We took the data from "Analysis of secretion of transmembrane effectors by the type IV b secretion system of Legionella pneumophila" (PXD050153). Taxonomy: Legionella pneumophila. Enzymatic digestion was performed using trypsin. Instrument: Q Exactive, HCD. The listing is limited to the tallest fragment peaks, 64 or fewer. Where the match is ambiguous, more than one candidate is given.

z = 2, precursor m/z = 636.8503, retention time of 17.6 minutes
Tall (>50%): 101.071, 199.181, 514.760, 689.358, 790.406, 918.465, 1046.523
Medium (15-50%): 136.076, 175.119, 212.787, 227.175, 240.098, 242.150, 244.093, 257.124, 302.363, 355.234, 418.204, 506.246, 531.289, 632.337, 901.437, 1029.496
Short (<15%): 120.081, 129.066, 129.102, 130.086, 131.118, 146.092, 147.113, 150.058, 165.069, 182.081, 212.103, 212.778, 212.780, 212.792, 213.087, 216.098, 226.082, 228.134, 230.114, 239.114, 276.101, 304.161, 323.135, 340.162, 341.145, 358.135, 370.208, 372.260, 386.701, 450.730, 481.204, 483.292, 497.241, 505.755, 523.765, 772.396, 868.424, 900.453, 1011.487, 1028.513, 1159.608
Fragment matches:
101.071,Imm-Q
175.119,y1
199.181,a2
212.103,internal QT-H2O
216.098,internal NE-CO
226.082,internal NE-H2O
227.175,b2
228.134,internal LN
230.114,internal QT
242.150,internal LQ
244.093,internal NE
257.124,internal QQ
304.161,y2
355.234,b3
370.208,internal LQQ
386.701,y7-H2O²⁺
418.204,y3
450.730,y8-H2O²⁺
483.292,b4
514.760,y9-H2O²⁺
523.765,y9²⁺
531.289,y4
632.337,y5
689.358,y6
772.396,y7-H2O
790.406,y7
900.453,y8-H2O
901.437,y8-NH3
918.465,y8
1028.513,y9-H2O
1029.496,y9-NH3
1046.523,y9
1159.608,y10
Best hit: LLQQTGTLNER
Certainty: almost certain, 99%
Formula: C53H93N17O19
Precursor error: +2.1 ppm
Share of listed intensity explained: 74%
Bonds covered: 10 of 10
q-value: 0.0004
Protein: Large ribosomal subunit assembly factor BipA (typA, A0A130GGP1)
Residues: 25-35
Protein's organism: Legionella pneumophila
Measured neutral mass: 1271.686 Da